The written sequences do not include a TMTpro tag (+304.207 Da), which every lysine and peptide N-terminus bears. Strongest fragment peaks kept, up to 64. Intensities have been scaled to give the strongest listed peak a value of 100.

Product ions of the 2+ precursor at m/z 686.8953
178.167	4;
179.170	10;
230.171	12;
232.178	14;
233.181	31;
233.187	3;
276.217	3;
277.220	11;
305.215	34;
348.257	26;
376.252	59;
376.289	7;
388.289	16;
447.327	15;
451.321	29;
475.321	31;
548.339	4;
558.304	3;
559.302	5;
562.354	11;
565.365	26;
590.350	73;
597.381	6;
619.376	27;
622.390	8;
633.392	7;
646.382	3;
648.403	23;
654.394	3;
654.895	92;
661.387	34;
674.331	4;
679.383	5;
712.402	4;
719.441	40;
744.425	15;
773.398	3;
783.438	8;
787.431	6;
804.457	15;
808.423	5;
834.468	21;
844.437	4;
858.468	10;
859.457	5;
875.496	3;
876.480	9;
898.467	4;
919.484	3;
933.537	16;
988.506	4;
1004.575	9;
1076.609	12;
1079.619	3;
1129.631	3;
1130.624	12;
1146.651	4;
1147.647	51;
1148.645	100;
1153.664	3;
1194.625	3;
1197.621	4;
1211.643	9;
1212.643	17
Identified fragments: whole tag at 305.22 | a1 at 348.26 | b1 at 376.25 | a2 at 447.33 | y1 at 451.32 | b2 at 475.32 | y2-NH3 at 548.34 | a3 at 562.35 | y2 at 565.37 | b3 at 590.35 | a4 at 633.39 | y3-CH4SO at 648.40 | p-CH4SO²⁺ at 654.90 | b4 at 661.39 | y3 at 712.40 | y4-CH4SO at 719.44 | b5-CH4SO at 744.43 | y4 at 783.44 | b5 at 808.42 | y5-CH4SO at 834.47 | b6-CH4SO at 858.47 | y5 at 898.47 | y6-CH4SO at 933.54
Sequence: AVDAM[Oxidation]NK - very strong
PTMs: oxidation on M5
Monoisotopic mass: 1371.7677 Da
Precursor mass error: +6.1 ppm
Intensity explained: 56%
Bond coverage: 6 of 6
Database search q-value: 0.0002
Protein: Glycogen [starch] synthase, liver (Gys2, Q8VCB3)
Order not fixed by the main ion series: none

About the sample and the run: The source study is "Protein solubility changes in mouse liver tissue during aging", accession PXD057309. Sample source (organism): Mus musculus. Sample details: run type: fraction series; material: liver; fraction: 40. Proteolysis was carried out with trypsin. MS/MS on Orbitrap Exploris 480, fragmentation by HCD.